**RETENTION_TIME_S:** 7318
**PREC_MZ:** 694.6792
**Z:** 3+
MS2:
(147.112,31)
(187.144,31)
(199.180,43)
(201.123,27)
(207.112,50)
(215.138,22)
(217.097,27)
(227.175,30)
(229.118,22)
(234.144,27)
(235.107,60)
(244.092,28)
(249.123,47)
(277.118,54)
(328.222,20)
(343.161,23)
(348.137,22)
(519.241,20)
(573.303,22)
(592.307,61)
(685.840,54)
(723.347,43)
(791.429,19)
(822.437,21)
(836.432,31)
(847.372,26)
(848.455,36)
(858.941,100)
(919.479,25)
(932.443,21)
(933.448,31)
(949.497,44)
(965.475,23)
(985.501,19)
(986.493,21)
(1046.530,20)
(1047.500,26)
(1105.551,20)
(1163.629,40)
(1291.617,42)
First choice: FSMPSLKGEGPEFDVNLSK (high)
Mods: none
Elemental formula: C93H144N22O30S
Calculated mass: 2081.0139 Da
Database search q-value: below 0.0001
Taxon: Homo sapiens
Order not fixed by the main ion series: F1-S2, P4-K7, G8-E9, G10-E12, F13-L17
Fragment ions: 147.112 -> y1; 207.112 -> a2; 217.097 -> b2-H2O; 234.144 -> y2; 235.107 -> b2; 244.092 -> int(GEG); 348.137 -> b3-H2O; 822.437 -> y7; 858.941 -> y16++; 1105.551 -> y10; 1291.617 -> y12
Likely interfering peptide: EFFEIMPNYAK [z=2] - 277.118 -> b2; 592.307 -> y5; 723.347 -> y6; 836.432 -> y7; 965.475 -> y8

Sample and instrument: Species listed for the study: Homo sapiens and Mus musculus. The digest was prepared with trypsin. MS instrument: Q Exactive.